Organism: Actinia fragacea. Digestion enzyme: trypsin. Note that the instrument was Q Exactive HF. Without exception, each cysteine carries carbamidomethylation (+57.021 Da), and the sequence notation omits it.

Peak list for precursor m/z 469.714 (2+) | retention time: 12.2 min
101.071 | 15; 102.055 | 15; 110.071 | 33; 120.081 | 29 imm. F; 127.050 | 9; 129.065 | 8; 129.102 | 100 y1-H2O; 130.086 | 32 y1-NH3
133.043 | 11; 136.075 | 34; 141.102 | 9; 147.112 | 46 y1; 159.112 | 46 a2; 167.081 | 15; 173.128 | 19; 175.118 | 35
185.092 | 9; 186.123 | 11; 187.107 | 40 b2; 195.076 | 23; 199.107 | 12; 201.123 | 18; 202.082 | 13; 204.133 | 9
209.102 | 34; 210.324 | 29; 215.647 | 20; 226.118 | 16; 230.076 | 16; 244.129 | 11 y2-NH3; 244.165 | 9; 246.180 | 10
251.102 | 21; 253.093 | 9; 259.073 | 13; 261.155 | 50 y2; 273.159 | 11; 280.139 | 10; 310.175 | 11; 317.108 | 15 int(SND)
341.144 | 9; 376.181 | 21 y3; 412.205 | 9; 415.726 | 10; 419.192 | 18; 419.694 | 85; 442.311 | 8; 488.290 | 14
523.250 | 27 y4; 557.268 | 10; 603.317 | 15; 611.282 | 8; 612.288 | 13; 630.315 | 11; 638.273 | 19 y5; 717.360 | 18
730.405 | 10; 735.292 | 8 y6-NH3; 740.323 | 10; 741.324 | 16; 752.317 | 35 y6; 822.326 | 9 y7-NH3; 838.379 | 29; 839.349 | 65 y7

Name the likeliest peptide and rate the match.
VSNDFDNK
Est. probability: 99%

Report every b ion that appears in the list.
b2.

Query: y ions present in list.
y1, y2, y3, y4, y5, y6 and y7.

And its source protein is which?
non-specific serine/threonine protein kinase (LOC116290229, A0A6P8HBT0, Actinia tenebrosa), residues 606 to 613.

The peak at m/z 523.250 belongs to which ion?
m/z 523.250 is labelled y4, which refers to the last 4 residues (FDNK), charge 1+.